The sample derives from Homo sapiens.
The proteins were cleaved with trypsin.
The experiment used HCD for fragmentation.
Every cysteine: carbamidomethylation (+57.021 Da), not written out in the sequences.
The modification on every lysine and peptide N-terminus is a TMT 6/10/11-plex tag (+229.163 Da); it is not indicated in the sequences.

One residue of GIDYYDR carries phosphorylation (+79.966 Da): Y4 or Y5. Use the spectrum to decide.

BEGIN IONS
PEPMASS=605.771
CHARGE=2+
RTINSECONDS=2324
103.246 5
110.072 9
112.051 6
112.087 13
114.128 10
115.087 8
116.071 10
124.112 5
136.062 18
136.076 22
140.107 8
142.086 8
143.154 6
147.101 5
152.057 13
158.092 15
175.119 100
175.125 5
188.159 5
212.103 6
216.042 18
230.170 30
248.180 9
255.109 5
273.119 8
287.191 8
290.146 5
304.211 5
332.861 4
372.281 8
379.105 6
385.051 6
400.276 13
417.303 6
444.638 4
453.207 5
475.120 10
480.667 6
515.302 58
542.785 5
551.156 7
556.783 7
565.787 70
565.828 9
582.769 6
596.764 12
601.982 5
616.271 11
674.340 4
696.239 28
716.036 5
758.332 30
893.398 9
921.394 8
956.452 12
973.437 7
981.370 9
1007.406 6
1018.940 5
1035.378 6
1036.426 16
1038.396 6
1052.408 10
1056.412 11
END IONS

The modification lies on Y4, hence GIDY[Phospho]YDR. Judged by y3 at 453.207 and b4 at 758.332, the fit is to Y4 and not to Y5.

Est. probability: 0.98
Identified fragments:
  175.12 y1
  290.15 y2
  453.21 y3
  696.24 y4
  287.19 b1
  400.28 b2
  515.30 b3
  758.33 b4
  921.39 b5
  1036.43 b6
  158.09 y1-NH3
  273.12 y2-NH3
  372.28 a2
  893.40 a5
  556.78 p-H3PO4(2+)
  596.76 p-H2O(2+)
  112.09 Imm-R-NH3
  136.08 Imm-Y
  216.04 Imm-Y(ph)
  230.17 whole tag